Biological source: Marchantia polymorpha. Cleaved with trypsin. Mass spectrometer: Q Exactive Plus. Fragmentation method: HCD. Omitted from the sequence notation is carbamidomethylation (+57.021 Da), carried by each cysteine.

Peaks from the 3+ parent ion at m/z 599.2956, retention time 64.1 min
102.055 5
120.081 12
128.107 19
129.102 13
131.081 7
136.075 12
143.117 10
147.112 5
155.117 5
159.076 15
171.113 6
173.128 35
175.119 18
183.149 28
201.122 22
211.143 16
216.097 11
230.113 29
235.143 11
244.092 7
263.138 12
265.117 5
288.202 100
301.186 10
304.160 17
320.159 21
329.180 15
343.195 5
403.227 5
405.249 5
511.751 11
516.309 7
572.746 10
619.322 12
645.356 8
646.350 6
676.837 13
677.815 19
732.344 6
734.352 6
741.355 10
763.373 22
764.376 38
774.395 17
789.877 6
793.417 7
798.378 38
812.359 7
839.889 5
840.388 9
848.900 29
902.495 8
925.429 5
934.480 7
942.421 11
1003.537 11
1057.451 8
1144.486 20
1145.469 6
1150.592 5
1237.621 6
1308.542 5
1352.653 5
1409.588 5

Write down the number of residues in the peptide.
15 residues.

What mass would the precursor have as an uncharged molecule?
1794.865 Da; that is (m/z − 1.00728) times 3.

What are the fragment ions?
102.055 immonium E | 120.081 immonium F | 173.128 a2 | 175.119 y1 | 201.122 b2 | 216.097 int TN | 244.092 int NE | 288.202 y2 | 403.227 y3 | 516.309 y4 | 619.322 y10 2+ | 645.356 y5 | 676.837 y11 2+ | 732.344 y12-H2O 2+ | 741.355 y12 2+ | 774.395 y6 | 798.378 y13 2+ | 839.889 y14-H2O 2+ | 840.388 y14-NH3 2+ | 848.900 y14 2+ | 902.495 y7 | 1003.537 y8 | 1150.592 y9 | 1237.621 y10 | 1352.653 y11

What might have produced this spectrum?
1. VTNEDSFTKEELDIR [99%]